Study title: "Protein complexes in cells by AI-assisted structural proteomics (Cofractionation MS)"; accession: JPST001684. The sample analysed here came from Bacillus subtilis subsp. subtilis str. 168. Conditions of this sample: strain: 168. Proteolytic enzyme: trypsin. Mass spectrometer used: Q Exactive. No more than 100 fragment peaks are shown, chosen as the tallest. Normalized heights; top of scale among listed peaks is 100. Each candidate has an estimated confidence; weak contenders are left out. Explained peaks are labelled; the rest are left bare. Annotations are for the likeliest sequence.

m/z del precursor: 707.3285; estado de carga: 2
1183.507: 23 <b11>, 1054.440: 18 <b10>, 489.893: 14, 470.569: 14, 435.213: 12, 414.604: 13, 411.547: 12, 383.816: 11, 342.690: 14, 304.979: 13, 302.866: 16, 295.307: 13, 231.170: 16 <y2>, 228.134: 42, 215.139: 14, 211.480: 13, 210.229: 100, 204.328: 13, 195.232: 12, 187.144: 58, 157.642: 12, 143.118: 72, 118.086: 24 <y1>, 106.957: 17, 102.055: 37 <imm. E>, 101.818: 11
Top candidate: ATTAHQEEGEELV, probability 0.90
Modifications: none; Molecular formula: C58H92N16O25; Calculated monoisotopic mass: 1412.6420 Da; Precursor error: +0.3 ppm; Explained intensity: 19%; Protein: Uncharacterized ABC transporter ATP-binding protein YdbJ (ydbJ, P96605); Protein positions: 296-308; Precursor neutral mass: 1412.642 Da